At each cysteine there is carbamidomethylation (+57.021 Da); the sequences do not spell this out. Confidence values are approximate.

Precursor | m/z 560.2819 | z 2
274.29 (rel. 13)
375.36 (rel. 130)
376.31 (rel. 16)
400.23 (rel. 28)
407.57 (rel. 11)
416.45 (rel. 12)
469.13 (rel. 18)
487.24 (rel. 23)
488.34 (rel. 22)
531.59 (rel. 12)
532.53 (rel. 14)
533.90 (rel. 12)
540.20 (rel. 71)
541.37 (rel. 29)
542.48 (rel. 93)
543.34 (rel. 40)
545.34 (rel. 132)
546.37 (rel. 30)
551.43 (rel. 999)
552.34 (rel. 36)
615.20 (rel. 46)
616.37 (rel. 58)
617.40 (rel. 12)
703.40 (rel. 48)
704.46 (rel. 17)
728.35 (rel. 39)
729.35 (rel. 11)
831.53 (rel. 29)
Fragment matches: 551.43: precursor-H2O(2+); 545.34: y5; 375.36: y3; 616.37: y6; 703.40: y7; 615.20: b6-NH3; 728.35: b7-NH3; 546.37: y5 M+1; 831.53: y8; 400.23: b3-NH3; 488.34: y4; 704.46: y7 M+1; 376.31: y3 M+1; 617.40: y6 M+1; 729.35: b7-NH3 M+1
What it could be:
#1 QCQSAGITVR (confidence 0.99)
Elemental formula: C44H78N16O16S | Calculated monoisotopic mass: 1118.5502 Da | Precursor mass error: -0.9 ppm | Explained intensity: 81% | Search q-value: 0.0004 | Neutral mass: 1118.549 Da | Residues whose order the peaks leave open: Q1-C2, T8-R10

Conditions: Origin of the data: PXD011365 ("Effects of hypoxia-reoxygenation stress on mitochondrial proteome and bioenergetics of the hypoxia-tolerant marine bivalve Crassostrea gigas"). The sample originates from Magallana gigas. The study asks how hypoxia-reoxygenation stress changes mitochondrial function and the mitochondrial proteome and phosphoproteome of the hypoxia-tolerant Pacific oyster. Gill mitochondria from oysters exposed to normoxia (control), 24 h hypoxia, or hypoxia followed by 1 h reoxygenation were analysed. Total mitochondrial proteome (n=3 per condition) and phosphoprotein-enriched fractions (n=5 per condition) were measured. For digestion, trypsin was used. Fragment m/z values are accurate only to about 0.5.